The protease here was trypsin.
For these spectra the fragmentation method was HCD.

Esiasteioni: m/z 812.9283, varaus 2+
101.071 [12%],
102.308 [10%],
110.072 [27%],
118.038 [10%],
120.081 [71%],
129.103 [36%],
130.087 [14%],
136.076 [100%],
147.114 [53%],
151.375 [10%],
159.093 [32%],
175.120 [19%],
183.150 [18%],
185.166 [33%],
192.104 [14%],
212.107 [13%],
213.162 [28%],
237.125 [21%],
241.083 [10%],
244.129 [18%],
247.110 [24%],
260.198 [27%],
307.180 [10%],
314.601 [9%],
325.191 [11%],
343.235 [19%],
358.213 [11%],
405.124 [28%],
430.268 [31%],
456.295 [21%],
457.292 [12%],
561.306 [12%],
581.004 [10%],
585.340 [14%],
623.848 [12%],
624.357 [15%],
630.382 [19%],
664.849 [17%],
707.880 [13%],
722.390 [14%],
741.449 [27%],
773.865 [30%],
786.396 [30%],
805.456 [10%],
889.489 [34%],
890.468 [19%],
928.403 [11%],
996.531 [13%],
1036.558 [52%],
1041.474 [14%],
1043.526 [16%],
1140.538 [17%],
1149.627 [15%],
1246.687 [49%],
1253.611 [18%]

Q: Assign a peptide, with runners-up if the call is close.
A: YTNPLFMQSISPVK [0.99]

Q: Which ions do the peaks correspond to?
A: 101.071 [imm. Q]; 120.081 [imm. F]; 129.103 [y1-H2O]; 130.087 [y1-NH3]; 136.076 [imm. Y]; 147.114 [y1]; 237.125 [a2]; 247.110 [b2-H2O]; 325.191 [int NPL]; 343.235 [y3]; 358.213 [int PLF]; 430.268 [y4]; 623.848 [y11²⁺]; 630.382 [y6]; 722.390 [y13-H2O²⁺]; 889.489 [y8]; 1036.558 [y9]; 1149.627 [y10]; 1246.687 [y11]

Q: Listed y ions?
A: y1, y3, y4, y6, y8, y9, y10 and y11.

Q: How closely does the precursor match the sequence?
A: Taking 812.9238 as the calculated m/z, the error equals +5.5 ppm.

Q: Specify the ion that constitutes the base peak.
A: At m/z 136.076 the ion is imm. Y, which denotes the immonium ion of tyrosine.

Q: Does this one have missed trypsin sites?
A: Count: 0.